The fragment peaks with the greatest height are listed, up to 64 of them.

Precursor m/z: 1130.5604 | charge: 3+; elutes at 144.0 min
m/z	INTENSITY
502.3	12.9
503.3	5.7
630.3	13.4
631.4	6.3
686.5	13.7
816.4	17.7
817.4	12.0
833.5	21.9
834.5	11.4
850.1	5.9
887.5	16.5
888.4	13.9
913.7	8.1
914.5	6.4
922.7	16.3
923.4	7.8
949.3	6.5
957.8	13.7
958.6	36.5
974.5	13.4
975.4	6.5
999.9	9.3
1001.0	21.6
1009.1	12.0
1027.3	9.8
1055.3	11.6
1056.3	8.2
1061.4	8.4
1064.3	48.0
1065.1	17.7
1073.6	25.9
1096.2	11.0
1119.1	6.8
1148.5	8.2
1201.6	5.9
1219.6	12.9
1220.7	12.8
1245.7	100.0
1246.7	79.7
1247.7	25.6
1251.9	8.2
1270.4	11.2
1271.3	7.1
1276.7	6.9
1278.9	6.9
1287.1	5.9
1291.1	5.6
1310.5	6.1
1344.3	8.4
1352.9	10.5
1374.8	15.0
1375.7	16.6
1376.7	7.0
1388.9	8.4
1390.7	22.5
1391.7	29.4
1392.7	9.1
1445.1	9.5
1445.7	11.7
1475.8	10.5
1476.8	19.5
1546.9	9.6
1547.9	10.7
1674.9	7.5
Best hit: [TMT6plex]-EEAAWASSSAGNPADGLATEPESVFALDVLR - 0.99
Calculated monoisotopic mass: 3388.6626 Da
Backbone bonds with an ion: 16 of 30
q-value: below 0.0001
Species: Homo sapiens
Neutral mass: 3388.659 Da
Ion assignments: y11 at 1245.7, y11 M+1 at 1246.7, b20-H2O++ at 1064.3, b12 at 1390.7, y7 at 833.5, y19++ at 1001.0, b5 at 816.4, b6 at 887.5, b17++ at 922.7, y12 at 1374.8, y6 at 686.5, b4 at 630.3, b7 at 974.5, y4 at 502.3, b10 at 1219.6, b5 M+1 at 817.4, y7 M+1 at 834.5, b24-H2O++ at 1270.4, y14 M+1 at 1547.9, b25++ at 1352.9, y13 at 1475.8, y14 at 1546.9, b27++ at 1445.1, b8 at 1061.4, b9 at 1148.5, b17-H2O++ at 913.7, b11 at 1276.7, b7 M+1 at 975.4, b4 M+1 at 631.4, b10-H2O at 1201.6, y16-H2O++ at 850.1, y4 M+1 at 503.3

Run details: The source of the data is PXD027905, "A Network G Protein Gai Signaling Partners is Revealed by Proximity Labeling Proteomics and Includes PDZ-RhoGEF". The sample material stems from Homo sapiens. The proteins had been digested by trypsin. Note that the data were acquired on Orbitrap Fusion with CID fragmentation. Expect fragment mass errors of up to 0.5 m/z.